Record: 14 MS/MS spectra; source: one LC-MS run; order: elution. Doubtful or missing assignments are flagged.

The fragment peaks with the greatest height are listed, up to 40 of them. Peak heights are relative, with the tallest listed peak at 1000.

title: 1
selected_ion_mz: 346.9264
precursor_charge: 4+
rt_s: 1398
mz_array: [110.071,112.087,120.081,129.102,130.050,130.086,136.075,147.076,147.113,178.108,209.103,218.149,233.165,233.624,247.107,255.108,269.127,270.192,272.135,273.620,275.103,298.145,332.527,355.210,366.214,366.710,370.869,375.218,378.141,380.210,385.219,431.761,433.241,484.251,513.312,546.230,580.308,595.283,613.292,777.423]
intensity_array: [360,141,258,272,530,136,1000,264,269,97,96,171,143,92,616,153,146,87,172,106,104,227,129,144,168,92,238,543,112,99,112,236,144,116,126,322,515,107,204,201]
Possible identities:
  [-18.0106]-EYDRLLEEHAK | 0.65
  none of these | 0.35
Precursor neutral mass: 1383.676 Da
Identified fragments:
imm(H) 110.071
imm(R-NH3) 112.087
y1-H2O 129.102
y1-NH3 130.086
imm(Y) 136.075
y1 147.113
y3(2+) 178.108
int(HA) 209.103
y2 218.149
y4-H2O(2+) 233.624
a2 247.107
int(RL) 270.192
int(DR) 272.135
b4(2+) 273.620
b2 275.103
y5-H2O(2+) 298.145
y8(3+) 332.527
y3 355.210
y9(3+) 370.869
int(DRL) 385.219
y4 484.251
b4 546.230
y5-H2O 595.283
y5 613.292

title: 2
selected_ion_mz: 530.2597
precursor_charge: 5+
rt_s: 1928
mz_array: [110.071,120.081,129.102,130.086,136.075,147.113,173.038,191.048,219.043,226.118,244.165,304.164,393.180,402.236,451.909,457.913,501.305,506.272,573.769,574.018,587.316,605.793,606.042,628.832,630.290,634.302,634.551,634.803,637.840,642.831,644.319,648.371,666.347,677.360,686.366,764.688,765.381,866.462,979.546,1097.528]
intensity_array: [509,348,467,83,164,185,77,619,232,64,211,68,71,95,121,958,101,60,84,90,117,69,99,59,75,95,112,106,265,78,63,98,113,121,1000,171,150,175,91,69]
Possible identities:
  INKPRAEDSGEYHCVYHFVSAPK | 0.90
Mass error: -1.1 ppm
Precursor neutral mass: 2646.262 Da
Identified fragments:
imm(H) 110.071
imm(F) 120.081
y1-H2O 129.102
y1-NH3 130.086
imm(Y) 136.075
y1 147.113
y2 244.165
y4 402.236
y5 501.305
y11(2+) 644.319
y6 648.371
y20(3+) 764.688

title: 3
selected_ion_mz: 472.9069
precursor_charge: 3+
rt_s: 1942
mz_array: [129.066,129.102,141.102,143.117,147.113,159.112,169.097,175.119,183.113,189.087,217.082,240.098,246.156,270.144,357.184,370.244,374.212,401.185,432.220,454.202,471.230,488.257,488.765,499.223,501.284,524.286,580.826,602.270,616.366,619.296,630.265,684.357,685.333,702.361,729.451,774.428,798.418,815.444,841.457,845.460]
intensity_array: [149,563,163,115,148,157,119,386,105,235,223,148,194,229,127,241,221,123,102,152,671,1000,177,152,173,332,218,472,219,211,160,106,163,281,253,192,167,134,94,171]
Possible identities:
  KIQMSNLMN[-17.0265]QAR | 0.65
  KIQMSNLMNQ[-17.0265]AR | 0.05
  none of these | 0.30
Precursor neutral mass: 1415.699 Da
Identified fragments (best match):
y1 175.119
y2 246.156
y3-NH3 357.184
b3 370.244
y3 374.212
y4-NH3 454.202
y4 471.230
b4 501.284
y5 602.270
b6-NH3 685.333
b6 702.361
b7-NH3 798.418
b7 815.444

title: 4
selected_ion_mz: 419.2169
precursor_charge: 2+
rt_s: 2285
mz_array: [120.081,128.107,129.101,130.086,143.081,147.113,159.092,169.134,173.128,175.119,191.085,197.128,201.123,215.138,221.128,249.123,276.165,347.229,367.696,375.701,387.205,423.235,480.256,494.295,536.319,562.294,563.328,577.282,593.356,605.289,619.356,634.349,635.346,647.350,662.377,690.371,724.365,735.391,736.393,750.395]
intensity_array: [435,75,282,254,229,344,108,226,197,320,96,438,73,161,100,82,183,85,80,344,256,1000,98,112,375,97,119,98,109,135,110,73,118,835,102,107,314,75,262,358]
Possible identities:
  SMT[-18.0106]LFTR | 0.85
  none of these | 0.15
Mass error: -2.6 ppm
Protein match: Thymocyte nuclear protein 1 (Thyn1, Q91YJ3)
Precursor neutral mass: 836.419 Da
Identified fragments:
imm(F) 120.081
y1 175.119
a2 191.085
y2 276.165
y6(2+) 375.701
y3 423.235
y4 536.319
y5 619.356
y6 750.395

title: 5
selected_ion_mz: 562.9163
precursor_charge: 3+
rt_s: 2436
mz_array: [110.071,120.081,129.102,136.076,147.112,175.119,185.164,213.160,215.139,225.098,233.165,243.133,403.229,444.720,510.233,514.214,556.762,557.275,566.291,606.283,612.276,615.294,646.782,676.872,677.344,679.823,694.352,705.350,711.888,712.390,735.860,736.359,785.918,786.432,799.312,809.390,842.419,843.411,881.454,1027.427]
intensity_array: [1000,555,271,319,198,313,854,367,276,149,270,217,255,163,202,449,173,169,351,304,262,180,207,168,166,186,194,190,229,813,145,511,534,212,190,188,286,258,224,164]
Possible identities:
  HSVGELQHMMAECSK | 0.55
  none of these | 0.45
Precursor neutral mass: 1685.727 Da
Identified fragments:
imm(H) 110.071
y1-H2O 129.102
y1 147.112
b2 225.098
b8(2+) 444.720
b5 510.233
y7 799.312

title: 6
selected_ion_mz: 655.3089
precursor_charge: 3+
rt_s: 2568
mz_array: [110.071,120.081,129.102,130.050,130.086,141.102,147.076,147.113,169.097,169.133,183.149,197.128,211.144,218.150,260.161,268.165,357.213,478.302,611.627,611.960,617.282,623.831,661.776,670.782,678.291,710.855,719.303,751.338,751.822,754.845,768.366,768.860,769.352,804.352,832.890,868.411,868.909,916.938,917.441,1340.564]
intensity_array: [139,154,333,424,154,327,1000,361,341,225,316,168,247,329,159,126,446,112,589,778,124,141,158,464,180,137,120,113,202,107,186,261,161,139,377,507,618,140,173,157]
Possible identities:
  W[+15.9949]QNVHFHC[+57.0215]SGAPVAPLQ | 0.25
  none of these | 0.75
Precursor neutral mass: 1962.905 Da
Identified fragments:
imm(H) 110.071
imm(F) 120.081
y1-NH3 130.050
y1 147.076
y2 260.161
int(APV) 268.165
y3 357.213
int(PVAPL) 478.302
b11-H2O(2+) 661.776
b11(2+) 670.782
y13(2+) 710.855
b12(2+) 719.303
b14(2+) 804.352
b11 1340.564

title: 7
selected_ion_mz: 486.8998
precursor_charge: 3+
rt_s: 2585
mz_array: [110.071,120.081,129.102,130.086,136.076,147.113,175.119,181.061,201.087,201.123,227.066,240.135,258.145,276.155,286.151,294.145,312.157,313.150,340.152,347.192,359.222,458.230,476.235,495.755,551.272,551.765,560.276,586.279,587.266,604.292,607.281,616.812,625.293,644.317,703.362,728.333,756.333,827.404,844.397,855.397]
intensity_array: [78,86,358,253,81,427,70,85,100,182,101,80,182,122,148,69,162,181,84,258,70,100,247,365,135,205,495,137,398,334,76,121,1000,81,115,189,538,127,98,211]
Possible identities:
  E[-18.0106]DIERMVQEAEK | 0.40
  ED[-18.0106]IERMVQEAEK | 0.40
  EDIE[-18.0106]RMVQEAEK | 0.05
Precursor neutral mass: 1457.678 Da
Identified fragments (best match):
y1-H2O 129.102
y1-NH3 130.086
y1 147.113
int(EA) 201.087
b2 227.066
y2-H2O 258.145
y2 276.155
int(ER) 286.151
a3 312.157
b5(2+) 313.150
b3 340.152
y3 347.192
y4 476.235
y8(2+) 495.755
y9-H2O(2+) 551.272
y9-NH3(2+) 551.765
y9(2+) 560.276
y5-H2O 586.279
y5-NH3 587.266
y5 604.292
b5-H2O 607.281
y10(2+) 616.812
b5 625.293
y6 703.362
b6 756.333
a7 827.404
b7 855.397

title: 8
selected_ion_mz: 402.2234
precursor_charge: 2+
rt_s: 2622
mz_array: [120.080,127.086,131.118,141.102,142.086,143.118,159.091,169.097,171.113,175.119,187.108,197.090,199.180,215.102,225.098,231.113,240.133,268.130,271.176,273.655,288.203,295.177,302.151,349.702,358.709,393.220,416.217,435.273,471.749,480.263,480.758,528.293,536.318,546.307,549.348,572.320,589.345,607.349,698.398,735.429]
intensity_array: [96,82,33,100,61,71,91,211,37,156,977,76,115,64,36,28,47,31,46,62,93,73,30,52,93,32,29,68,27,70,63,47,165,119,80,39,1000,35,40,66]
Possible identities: unassigned
Precursor neutral mass: 802.432 Da

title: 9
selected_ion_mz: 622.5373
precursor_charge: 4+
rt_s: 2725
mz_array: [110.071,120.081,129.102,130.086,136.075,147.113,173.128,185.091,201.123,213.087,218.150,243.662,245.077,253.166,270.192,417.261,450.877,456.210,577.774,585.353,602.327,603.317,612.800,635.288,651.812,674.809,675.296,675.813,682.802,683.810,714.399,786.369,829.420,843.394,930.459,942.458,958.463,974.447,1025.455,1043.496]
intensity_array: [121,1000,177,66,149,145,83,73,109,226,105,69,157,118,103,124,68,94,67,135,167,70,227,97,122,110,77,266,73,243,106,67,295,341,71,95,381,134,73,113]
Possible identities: unknown
Precursor neutral mass: 2486.120 Da

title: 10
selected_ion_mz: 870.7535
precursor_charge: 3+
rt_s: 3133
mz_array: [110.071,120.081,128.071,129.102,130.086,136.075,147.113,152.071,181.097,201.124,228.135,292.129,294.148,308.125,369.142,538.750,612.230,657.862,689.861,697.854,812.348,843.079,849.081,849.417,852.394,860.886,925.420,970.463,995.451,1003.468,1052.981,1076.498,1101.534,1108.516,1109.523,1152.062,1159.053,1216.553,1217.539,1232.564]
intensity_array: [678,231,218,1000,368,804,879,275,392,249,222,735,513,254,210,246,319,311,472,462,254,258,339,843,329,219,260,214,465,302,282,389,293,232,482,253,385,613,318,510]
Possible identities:
  YQLSIH[+15.9949]ETEDPNDNRYLLVM[+15.9949]K | 0.20
  YQLSIHETEDP[+15.9949]NDNRYLLVM[+15.9949]K | 0.15
  none of these | 0.65
Precursor neutral mass: 2609.239 Da
Identified fragments (best match):
imm(H) 110.071
y1-H2O 129.102
y1-NH3 130.086
imm(Y) 136.075
y1 147.113
int(LS) 201.124
b2 292.129
y2 294.148
y11-CH4SO(2+) 657.862
y11(2+) 689.861
p-CH4SO(3+) 849.417
b8-H2O 970.463
y16(2+) 1003.468
b17(2+) 1052.981
b18(2+) 1109.523
b19(2+) 1159.053

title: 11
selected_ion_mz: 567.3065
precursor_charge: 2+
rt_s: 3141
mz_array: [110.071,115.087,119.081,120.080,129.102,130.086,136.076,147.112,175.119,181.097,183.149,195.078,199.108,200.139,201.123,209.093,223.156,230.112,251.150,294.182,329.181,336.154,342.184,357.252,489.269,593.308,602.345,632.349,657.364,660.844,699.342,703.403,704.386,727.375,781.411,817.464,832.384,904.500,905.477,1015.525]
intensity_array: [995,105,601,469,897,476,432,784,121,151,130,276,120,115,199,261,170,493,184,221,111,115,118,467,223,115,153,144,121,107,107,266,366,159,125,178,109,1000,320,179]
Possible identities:
  TQSILCMPIK | 0.99
Mass error: +0.0 ppm
Precursor neutral mass: 1132.598 Da
Identified fragments:
y1-H2O 129.102
y1-NH3 130.086
y1 147.112
b2 230.112
int(QSI) 329.181
int(MPI) 342.184
y3 357.252
y6 704.386
y7 817.464
y8 904.500
y9-NH3 1015.525

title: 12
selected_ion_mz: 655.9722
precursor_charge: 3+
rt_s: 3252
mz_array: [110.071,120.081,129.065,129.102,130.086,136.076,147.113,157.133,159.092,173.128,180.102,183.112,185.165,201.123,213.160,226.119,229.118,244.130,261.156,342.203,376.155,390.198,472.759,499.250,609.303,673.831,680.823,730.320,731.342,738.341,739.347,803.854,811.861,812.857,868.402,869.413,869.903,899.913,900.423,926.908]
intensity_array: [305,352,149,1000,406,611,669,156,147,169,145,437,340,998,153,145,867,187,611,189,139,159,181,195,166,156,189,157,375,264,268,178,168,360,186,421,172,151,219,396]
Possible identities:
  LDLM[+31.9898]DEGTDARDVLENK | 0.90
Mass error: -2.5 ppm
Precursor neutral mass: 1964.895 Da
Identified fragments:
y1-H2O 129.102
y1-NH3 130.086
y1 147.113
int(VL-CO) 185.165
a2 201.123
int(VL) 213.160
b2 229.118
y2-NH3 244.130
y2 261.156
b3 342.203
y3 390.198
y8(2+) 472.759
y11(2+) 609.303
y12(2+) 673.831
y13(2+) 731.342
y14-H2O(2+) 803.854
y14(2+) 812.857
y15(2+) 869.413
y16(2+) 926.908

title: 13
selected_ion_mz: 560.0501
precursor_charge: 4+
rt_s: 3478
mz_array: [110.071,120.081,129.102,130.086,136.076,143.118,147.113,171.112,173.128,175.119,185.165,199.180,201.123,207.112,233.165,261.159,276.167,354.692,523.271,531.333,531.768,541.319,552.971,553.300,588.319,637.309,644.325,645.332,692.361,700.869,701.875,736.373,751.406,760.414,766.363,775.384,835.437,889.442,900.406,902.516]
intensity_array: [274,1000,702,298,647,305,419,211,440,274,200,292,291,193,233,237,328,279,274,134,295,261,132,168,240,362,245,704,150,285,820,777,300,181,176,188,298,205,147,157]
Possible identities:
  AVQHSNVVINLIGREW[+15.9949]ETR | 0.65
  none of these | 0.35
Precursor neutral mass: 2236.171 Da
Identified fragments:
imm(H) 110.071
a2 143.118
b2 171.112
y1 175.119
y2 276.167
b5 523.271
y8(2+) 531.768
b11(2+) 588.319
b6 637.309
y10(2+) 645.332
y11(2+) 701.875
b7 736.373
y12(2+) 751.406
b8 835.437

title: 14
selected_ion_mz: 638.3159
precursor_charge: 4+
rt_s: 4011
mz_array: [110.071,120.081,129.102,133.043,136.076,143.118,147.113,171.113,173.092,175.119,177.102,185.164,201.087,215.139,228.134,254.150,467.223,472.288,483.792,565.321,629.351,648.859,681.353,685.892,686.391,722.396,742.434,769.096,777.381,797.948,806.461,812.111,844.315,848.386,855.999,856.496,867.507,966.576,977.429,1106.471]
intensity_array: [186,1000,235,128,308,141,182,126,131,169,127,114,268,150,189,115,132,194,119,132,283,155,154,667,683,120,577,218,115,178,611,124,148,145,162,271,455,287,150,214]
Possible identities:
  DGDGRISFEEFC[+57.0215]AVVGGLDIHKK with an M+1 precursor | 0.90
Precursor neutral mass: 2549.234 Da (M+1 peak)
Identified fragments:
imm(H) 110.071
imm(F) 120.081
y1-H2O 129.102
imm(C(cam)) 133.043
y1 147.113
int(GGL) 228.134
y9(2+) 483.792
y12(2+) 648.859
y13(2+) 722.396
b8 848.386
y8 867.507
y9 966.576
b9 977.429
b10 1106.471

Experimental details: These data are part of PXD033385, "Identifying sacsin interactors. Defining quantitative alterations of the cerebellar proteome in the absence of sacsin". Species in the dataset: Homo sapiens and Mus musculus. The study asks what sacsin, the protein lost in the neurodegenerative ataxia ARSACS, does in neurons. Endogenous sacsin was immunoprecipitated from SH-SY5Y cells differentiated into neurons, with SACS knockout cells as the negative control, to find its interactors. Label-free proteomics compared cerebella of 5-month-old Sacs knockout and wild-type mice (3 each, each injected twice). Sample conditions: strain: C57BL/6; material: cerebellum; genotype: wild type; extract: whole tissue lysate (8 M urea); method: Orbitrap Exploris 480. The enzyme used for digestion was trypsin. Tandem mass spectra were obtained by HCD.